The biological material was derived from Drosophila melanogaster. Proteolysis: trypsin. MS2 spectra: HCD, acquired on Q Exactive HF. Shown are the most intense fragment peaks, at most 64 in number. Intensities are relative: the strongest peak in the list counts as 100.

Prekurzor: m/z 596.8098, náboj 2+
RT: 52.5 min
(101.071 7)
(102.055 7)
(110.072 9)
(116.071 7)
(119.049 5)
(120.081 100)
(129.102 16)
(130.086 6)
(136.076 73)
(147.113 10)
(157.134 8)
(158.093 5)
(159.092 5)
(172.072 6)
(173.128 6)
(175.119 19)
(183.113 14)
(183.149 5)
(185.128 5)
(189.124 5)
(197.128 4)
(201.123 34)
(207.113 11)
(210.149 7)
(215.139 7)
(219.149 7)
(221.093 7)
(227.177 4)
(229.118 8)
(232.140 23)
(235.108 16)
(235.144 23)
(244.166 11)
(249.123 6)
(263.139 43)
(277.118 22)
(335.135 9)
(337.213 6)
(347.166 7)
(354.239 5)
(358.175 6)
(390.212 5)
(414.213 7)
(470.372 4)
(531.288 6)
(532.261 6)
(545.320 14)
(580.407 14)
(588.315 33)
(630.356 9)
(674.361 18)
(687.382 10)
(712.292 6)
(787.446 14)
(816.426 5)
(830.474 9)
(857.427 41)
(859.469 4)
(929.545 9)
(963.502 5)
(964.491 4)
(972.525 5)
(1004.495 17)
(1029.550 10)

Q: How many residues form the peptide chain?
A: A total of 10 residues.

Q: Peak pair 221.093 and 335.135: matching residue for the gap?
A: The separation is 114.042, consistent with asparagine (N) at residue mass 114.043.

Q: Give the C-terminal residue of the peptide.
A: Arginine [R].

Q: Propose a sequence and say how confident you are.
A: YGNALEWAIR
Probability: 99%
Runners-up: n/a

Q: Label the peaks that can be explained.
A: y(1) (175.12) | y(4) (545.32) | y(5) (674.36) | y(6) (787.45) | y(8) (972.53) | y(9) (1029.55) | b(2) (221.09) | b(3) (335.14) | y(1)-17 (158.09) | Imm-E (102.06) | Imm-Y (136.08) | Imm-W (159.09)